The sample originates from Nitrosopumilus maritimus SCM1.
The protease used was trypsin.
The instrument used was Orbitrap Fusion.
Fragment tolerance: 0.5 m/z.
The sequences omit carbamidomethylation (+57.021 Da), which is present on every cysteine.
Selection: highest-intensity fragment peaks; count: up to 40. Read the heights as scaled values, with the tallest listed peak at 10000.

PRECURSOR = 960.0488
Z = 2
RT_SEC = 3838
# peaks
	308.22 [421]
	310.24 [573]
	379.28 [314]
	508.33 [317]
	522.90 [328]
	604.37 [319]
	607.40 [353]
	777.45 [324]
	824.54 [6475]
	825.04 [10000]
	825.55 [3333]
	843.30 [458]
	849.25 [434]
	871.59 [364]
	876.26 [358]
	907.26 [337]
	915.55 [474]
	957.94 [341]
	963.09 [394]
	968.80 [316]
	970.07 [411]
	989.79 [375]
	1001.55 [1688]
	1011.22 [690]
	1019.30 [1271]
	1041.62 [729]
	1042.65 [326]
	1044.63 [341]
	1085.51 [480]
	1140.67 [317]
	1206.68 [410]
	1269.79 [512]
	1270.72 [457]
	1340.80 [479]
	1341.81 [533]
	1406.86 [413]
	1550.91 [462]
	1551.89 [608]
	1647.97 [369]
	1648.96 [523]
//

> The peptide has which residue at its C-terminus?
K = lysine.

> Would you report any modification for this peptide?
No modification to report.

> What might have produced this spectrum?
{"TGIPPLAEVAVALTYLYK": "confident, 99%"}

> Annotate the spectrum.
y2 310.24
y15(2+) 824.54
y7 871.59
y9 1041.62
y9 13C 1042.65
y10 1140.67
y11 1269.79
y11 13C 1270.72
y12 1340.80
y14 1550.91
y15 1647.97

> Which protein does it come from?
Pyruvate carboxyltransferase (Nmar_1293, A9A1L0), residues 249 to 266.